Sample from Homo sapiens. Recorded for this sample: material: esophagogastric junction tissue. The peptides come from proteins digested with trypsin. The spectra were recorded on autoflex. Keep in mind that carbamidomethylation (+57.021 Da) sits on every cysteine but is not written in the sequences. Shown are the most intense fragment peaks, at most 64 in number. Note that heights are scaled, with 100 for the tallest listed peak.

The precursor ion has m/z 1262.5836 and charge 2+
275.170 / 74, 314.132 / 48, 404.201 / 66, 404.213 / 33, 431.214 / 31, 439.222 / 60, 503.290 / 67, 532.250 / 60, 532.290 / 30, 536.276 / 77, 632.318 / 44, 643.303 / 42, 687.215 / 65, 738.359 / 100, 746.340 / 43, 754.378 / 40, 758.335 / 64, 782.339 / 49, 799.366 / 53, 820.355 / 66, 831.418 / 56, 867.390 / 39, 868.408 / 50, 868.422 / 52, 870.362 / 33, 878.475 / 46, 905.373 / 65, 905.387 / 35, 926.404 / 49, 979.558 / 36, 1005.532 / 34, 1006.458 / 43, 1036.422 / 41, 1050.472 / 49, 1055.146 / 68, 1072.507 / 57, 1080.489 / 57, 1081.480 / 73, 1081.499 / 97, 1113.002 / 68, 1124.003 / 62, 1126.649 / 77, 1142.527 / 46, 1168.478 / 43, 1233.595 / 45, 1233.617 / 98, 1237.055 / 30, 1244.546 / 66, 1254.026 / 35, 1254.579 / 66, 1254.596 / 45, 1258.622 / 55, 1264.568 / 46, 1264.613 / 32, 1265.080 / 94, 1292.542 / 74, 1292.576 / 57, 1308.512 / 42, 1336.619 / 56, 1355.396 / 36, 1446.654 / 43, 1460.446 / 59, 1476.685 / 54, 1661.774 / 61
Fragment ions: 275.170 (y2 +QK), 404.213 (y3 +E), 503.290 (y4 +V), 878.475 (y7 +DLF), 738.359 (y12++), 1661.774 (y14 +SV), 831.418 (y14++), 431.214 (b4), 1292.542 (b12), 643.303 (b6-H2O), 758.335 (b7-H2O)
What it could be:
1. TTVETEDSSVENPEQDLFVEQK (probable)
Modifications: none; Elemental formula: C106H166N26O45; Calculated monoisotopic mass: 2523.1500 Da; Mass error: +1.0 ppm; Share of listed intensity explained: 19%; Bond coverage: 8 of 21; Organism: Homo sapiens; Measured neutral mass: 2523.153 Da; Residues the ladder does not order: T1-E4, T5-S8, S9-V10, E11-N12, P13-Q15, D16-F18, Q21-K22